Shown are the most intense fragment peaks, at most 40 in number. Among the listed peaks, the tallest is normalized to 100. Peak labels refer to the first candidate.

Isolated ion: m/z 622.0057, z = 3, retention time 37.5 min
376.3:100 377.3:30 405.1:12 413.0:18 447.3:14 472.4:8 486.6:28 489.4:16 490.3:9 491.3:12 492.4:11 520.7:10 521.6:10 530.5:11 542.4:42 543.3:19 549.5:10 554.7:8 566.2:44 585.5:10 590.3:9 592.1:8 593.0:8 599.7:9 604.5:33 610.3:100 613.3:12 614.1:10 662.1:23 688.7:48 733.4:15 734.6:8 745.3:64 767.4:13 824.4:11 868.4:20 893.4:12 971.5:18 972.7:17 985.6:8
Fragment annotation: 376.3 [y1], 377.3 [y1 iso1], 413.0 [b6^2], 447.3 [y5^2], 472.4 [y2-NH3], 489.4 [y2], 520.7 [y6^2], 542.4 [b3], 543.3 [b3 iso1], 549.5 [y7^2], 566.2 [b8^2], 604.5 [y3], 613.3 [y8^2], 662.1 [y9^2], 688.7 [b10^2], 733.4 [y4], 745.3 [b11^2], 767.4 [b5], 824.4 [b6], 893.4 [y5], 971.5 [b7]
Sequence: [+229.1629]-LAQPQGFC[+57.0215]EDIK[+229.1629]
Probability: 0.99
Alternative assignments: -
Chemical formula: C77[13C]8H136N18[15N]2O24S
Mass error: -0.7 ppm
Share of listed intensity explained: 64%
Cleavages seen: 9 of 11
Precursor neutral mass: 1862.995 Da
Residues the ladder does not order: L1-Q3

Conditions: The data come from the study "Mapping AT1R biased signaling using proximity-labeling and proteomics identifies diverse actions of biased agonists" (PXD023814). Species: Homo sapiens. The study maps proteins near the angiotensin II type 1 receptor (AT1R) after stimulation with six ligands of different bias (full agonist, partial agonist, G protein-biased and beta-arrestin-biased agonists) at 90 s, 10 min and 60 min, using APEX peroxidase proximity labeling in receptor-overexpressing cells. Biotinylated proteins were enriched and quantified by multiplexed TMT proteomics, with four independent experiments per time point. Experimental condition: material: cells (streptavidin-enriched proximity-labeled proteins); genotype: doxycycline-inducible AT1R-APEX overexpression; extract: biotin-streptavidin enrichment; method: TMT multiplexed labeling, Orbitrap. The digesting enzyme was trypsin. Which fragmentation method? CID. Low-resolution MS/MS; allow 0.5 m/z on fragment masses.